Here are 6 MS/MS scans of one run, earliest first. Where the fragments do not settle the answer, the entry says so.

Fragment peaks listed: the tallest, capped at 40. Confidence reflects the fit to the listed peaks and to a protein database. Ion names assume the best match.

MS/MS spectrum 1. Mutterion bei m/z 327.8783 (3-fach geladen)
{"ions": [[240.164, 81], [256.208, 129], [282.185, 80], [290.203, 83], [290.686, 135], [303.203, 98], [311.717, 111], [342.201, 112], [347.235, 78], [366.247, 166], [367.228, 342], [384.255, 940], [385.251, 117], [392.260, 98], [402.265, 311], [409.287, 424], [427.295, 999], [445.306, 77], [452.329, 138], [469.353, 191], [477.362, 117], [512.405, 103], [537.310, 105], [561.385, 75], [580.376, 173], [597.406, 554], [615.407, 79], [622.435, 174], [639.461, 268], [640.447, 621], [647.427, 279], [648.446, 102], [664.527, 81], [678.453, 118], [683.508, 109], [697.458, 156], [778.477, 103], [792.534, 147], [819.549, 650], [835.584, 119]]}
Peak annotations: no ion series assigned
Match: unidentified

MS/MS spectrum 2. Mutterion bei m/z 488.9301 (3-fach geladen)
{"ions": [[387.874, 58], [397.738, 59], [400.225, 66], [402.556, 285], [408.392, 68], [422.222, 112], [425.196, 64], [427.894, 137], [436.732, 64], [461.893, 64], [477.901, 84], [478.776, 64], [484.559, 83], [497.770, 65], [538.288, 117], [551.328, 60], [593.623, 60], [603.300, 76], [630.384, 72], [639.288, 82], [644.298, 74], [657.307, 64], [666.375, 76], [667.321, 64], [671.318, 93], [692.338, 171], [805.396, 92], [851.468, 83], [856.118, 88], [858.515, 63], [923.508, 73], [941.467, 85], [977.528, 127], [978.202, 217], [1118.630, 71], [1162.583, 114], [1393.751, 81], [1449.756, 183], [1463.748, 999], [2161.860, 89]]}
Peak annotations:
* 425.196 = y3
* 538.288 = y4
* 666.375 = y5
* 397.738 = y6^2+
* 923.508 = y7
* 1393.751 = y11
* 671.318 = b6
Match: AEKNVEKKIDKY (confidence 0.90)

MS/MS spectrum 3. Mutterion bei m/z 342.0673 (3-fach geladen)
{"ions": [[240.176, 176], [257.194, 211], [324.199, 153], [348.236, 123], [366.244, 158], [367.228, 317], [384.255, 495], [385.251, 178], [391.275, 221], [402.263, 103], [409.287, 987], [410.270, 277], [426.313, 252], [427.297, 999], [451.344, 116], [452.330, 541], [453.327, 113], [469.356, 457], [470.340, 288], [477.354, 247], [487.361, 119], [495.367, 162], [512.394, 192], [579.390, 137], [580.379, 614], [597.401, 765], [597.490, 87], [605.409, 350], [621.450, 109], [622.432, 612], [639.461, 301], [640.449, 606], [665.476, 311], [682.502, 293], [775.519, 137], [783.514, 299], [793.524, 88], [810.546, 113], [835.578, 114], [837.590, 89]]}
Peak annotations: no ion series assigned
Match: not identified

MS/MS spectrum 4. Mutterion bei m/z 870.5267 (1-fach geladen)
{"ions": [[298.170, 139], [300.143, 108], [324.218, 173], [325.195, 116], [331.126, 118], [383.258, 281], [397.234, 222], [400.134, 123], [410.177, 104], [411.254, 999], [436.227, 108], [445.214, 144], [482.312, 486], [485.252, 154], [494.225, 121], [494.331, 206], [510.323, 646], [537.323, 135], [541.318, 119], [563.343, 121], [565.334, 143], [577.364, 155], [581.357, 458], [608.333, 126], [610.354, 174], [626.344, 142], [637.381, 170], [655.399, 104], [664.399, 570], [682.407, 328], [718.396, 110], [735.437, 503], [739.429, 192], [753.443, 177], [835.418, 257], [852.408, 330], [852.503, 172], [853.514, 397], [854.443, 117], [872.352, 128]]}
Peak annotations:
* 298.170 = b3
* 411.254 = b4
* 510.323 = b5
* 581.357 = b6
* 682.407 = b7
* 753.443 = b8
* 563.343 = b6-H2O
* 664.399 = b7-H2O
* 735.437 = b8-H2O
* 383.258 = a4
* 852.503 = parent-H2O
* 494.331 = internal PILVA
Match: SPILVATAV (confidence 0.95)

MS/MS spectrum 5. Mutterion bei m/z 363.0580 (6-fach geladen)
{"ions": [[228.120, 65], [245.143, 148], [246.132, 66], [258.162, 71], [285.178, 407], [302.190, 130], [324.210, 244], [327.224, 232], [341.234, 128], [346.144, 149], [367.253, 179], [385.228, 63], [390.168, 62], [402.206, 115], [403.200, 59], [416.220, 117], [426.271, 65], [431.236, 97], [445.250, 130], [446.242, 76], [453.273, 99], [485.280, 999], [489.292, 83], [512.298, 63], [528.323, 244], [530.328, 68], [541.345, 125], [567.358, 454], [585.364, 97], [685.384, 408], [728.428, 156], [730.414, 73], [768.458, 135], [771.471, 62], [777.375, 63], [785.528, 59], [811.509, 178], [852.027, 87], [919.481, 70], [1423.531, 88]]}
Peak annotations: no ion series assigned
Match: unidentified

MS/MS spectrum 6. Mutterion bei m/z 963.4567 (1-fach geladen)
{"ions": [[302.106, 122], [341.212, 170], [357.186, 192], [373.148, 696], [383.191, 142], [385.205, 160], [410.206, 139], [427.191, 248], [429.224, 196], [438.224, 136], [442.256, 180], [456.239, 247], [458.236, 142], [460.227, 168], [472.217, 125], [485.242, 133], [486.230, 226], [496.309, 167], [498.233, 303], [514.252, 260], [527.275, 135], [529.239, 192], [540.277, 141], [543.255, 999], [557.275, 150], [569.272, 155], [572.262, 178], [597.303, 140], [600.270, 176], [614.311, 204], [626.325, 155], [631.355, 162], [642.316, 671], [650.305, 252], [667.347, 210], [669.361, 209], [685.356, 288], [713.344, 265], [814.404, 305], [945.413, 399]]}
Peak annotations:
* 373.148 = b3
* 486.230 = b4
* 543.255 = b5
* 642.316 = b6
* 713.344 = b7
* 814.404 = b8
* 460.227 = y5-H2O
* 458.236 = a4
* 685.356 = a7
* 341.212 = internal IGVA
* 385.205 = internal DIGV
* 472.217 = internal WDIG
Match: AWDIGVATM (confidence 0.95)

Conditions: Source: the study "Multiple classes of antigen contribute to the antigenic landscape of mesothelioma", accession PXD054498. Species sampled: Homo sapiens. The study maps the HLA class I immunopeptidome of mesothelioma to find candidate vaccine antigens such as cancer-testis antigens, endogenous retrovirus peptides and modified peptides. This deposit holds four pleural effusion cell samples, one per patient with epithelioid mesothelioma, each analysed once; there is no control group. Pleural effusion cells lysed; HLA class I complexes immunoprecipitated with W6/32 on Protein A resin, eluted with 10% acetic acid, filtered through a 5 kDa cutoff; Evosep One Whisper 20 SPD, timsTOF Pro 2 DDA with iRT peptides. Sample details: material: pleural effusion cells; clinical group: epithelioid malignant pleural mesothelioma; extract: HLA class I peptides (W6/32 immunoprecipitation). Keep in mind that nobody digested this sample with a protease before measuring it. Instrument for these spectra: Bruker Daltonics timsTOF series.